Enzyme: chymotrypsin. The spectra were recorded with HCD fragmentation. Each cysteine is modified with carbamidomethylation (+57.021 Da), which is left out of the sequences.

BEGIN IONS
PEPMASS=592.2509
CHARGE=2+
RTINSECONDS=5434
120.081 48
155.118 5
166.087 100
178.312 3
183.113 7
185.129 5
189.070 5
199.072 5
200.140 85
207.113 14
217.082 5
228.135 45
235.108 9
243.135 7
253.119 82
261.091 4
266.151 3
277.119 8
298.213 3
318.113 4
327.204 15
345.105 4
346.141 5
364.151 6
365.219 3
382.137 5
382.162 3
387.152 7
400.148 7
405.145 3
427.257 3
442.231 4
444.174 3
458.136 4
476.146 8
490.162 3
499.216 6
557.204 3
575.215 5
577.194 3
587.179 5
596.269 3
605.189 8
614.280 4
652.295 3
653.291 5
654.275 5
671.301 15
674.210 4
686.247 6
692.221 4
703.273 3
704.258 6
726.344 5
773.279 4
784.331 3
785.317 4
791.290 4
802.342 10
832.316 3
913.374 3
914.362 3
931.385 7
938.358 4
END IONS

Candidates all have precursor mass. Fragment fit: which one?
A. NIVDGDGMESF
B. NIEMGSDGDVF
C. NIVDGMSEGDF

Choose A, NIVDGDGMESF. The number of matched b and y ions is 10 for A, 2 for B and 4 for C.

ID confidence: secure, 99%
Labelled peaks:
m/z 120.081: imm. F
m/z 166.087: y1
m/z 189.070: internal GM
m/z 199.072: internal ES-H2O
m/z 200.140: a2
m/z 217.082: internal ES
m/z 228.135: b2
m/z 235.108: y2-H2O
m/z 253.119: y2
m/z 261.091: internal ME
m/z 318.113: internal GME
m/z 327.204: b3
m/z 345.105: internal DGDG
m/z 364.151: y3-H2O
m/z 382.162: y3
m/z 387.152: internal VDGD
m/z 405.145: internal GMES
m/z 442.231: b4
m/z 596.269: b6-H2O
m/z 614.280: b6
m/z 653.291: b7-H2O
m/z 654.275: b7-NH3
m/z 671.301: b7
m/z 784.331: b8-H2O
m/z 785.317: b8-NH3
m/z 802.342: b8
m/z 913.374: b9-H2O
m/z 914.362: b9-NH3
m/z 931.385: b9
m/z 938.358: y9-H2O